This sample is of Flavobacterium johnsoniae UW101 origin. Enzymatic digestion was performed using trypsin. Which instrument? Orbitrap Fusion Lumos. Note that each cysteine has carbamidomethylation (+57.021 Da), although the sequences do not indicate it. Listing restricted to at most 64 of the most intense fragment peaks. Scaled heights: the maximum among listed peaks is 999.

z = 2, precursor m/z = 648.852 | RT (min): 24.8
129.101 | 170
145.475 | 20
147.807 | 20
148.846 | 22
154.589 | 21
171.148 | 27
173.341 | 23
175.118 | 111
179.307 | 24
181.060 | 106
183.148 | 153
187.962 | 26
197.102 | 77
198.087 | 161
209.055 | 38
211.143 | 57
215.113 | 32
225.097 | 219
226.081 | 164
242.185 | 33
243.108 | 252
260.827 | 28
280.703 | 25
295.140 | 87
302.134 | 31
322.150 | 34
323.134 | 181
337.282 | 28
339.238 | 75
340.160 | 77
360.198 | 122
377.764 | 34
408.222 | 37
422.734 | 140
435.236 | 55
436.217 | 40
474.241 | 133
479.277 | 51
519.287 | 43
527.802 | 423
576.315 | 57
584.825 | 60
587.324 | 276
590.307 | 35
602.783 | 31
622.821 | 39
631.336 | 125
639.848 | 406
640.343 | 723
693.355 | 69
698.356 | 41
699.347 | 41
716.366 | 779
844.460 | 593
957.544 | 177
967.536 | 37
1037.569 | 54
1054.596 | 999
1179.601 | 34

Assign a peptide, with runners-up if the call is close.
QNPLKEINGQR
Conf.: firm, 99%

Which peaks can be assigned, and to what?
175.12: y1, 183.15: int. PL-CO, 211.14: int. PL, 215.11: a2, 225.10: b2-H2O, 226.08: b2-NH3, 242.19: int. LK, 243.11: b2, 322.15: b3-H2O, 323.13: b3-NH3, 339.24: int. PLK, 340.16: b3, 360.20: y3, 422.73: y7^2, 435.24: b4-H2O, 436.22: b4-NH3, 474.24: y4, 479.28: y8^2, 519.29: y9-NH3^2, 527.80: y9^2, 576.32: y10-NH3^2, 584.83: y10^2, 587.32: y5, 639.85: prec-H2O^2, 640.34: prec-NH3^2, 693.36: b6-NH3, 698.36: y6-H2O, 716.37: y6, 844.46: y7, 957.54: y8, 1037.57: y9-NH3, 1054.60: y9